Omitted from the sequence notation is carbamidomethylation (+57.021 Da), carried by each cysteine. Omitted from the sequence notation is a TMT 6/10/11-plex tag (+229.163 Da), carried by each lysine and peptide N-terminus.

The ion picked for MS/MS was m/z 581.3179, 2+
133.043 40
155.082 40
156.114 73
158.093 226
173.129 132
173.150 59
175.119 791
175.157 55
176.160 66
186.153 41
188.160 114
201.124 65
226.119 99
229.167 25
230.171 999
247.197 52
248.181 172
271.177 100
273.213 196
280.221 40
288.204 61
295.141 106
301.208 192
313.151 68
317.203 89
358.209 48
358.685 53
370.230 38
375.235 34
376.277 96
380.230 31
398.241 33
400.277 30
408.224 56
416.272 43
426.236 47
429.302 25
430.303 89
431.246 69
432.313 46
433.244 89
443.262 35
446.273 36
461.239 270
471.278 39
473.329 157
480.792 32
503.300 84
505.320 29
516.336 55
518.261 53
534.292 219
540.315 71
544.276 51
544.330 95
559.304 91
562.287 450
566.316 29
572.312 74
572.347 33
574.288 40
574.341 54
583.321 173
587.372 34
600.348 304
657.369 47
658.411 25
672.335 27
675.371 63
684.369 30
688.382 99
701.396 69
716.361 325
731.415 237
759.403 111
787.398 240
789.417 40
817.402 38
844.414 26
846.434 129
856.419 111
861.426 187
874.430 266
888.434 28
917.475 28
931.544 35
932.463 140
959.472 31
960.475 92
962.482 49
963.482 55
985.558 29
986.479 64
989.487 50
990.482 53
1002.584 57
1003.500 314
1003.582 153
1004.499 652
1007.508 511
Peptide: ACTPGASLR
Confidence: confident
Chemical formula: C45[13C]4H85N14[15N]O15S
Precursor mass error: +3.2 ppm
Explained intensity: 53%
Cleavages seen: 8 of 8
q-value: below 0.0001
Taxon: Mus musculus
Explained peaks: whole tag 230.171; y1 175.119; b3 562.287; b5 716.361; y6 600.348; b2 461.239; b7 874.430; b6 787.398; y1-NH3 158.093; a3 534.292; a1 273.213; b1 301.208; y8 861.426; y6-NH3 583.321; a7 846.434; a6 759.403; b7-H2O 856.419; y2-NH3 271.177; internal-PGA 226.119; a2 433.244; y5 503.300; prec-H2O++ 572.312; y7 701.396; internal-PGAS 313.151; y2 288.204; b3-H2O 544.276; y3-NH3 358.209; internal-PGASL 426.236; imm. C(cam) 133.043; y4 446.273; y3 375.235; y7-NH3 684.369
Probable co-eluting peptide: SVSANPK (2+, m/z 580.86): y1 376.277; b2 416.272; y2 473.329; b4 574.341; y3 587.372; y4 658.411; b5 688.382

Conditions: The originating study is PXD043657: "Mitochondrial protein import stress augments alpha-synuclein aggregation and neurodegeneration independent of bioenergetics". The sample derives from Mus musculus. Sample conditions: material: spinal cord, Triton X-100 insoluble fraction; extract: 0.5% Triton X-100 insoluble fraction. Digestion was done with trypsin. The mass spectrometer used for acquisition was Orbitrap Fusion Lumos.